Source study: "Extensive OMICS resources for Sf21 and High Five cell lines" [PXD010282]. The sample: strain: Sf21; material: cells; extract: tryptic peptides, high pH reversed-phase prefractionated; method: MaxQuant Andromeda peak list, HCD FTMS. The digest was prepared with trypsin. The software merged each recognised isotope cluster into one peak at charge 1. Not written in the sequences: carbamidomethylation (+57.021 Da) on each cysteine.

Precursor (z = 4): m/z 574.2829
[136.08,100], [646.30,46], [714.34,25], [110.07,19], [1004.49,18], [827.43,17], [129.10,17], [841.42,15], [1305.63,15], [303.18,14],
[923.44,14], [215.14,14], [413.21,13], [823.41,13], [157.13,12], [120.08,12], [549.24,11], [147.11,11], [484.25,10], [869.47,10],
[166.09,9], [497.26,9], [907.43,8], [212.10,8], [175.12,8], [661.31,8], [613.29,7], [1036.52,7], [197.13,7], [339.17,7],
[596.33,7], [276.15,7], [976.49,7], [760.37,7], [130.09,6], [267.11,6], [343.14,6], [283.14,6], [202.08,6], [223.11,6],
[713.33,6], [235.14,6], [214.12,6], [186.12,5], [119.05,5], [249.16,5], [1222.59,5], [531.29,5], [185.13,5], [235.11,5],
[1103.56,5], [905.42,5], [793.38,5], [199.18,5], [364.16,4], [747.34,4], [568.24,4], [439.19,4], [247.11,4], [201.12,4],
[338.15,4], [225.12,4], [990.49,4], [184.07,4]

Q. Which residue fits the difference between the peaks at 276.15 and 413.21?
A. The residue matching the gap of 137.06 is histidine (H), residue mass 137.06.

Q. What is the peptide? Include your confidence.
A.
  VM(ox)IHVSSAYVNSYLTEAHEK: very strong, 99%

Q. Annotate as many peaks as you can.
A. {"147.11": "y1", "276.15": "y2", "413.21": "y3", "484.25": "y4", "613.29": "y5", "714.34": "y6", "827.43": "y7", "990.49": "y8", "247.11": "b2", "497.26": "b4", "596.33": "b5", "841.42": "b8", "1004.49": "b9", "1103.56": "b10", "129.10": "y1-H2O", "130.09": "y1-NH3", "823.41": "b8-H2O", "976.49": "a9", "184.07": "int NS-H2O", "186.12": "int VN-CO", "197.13": "int LT-H2O", "202.08": "int NS", "214.12": "int VN", "215.14": "int LT", "235.11": "int AY", "267.11": "int HE", "338.15": "int EAH", "439.19": "int TEAH", "110.07": "imm(H)", "136.08": "imm(Y)"}

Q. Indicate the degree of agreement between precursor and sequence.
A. The calculated value is m/z 574.2835, and the resulting error is -1.0 ppm.

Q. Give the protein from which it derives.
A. Fatty acyl-CoA reductase (LOC118280219, A0A9R0DIY4, Spodoptera frugiperda), residues 151 to 170; number of other genes with the same peptide: 1.

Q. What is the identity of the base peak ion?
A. m/z 136.08 is imm(Y): the immonium ion of tyrosine.

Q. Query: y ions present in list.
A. y1, y2, y3, y4, y5, y6, y7 and y8.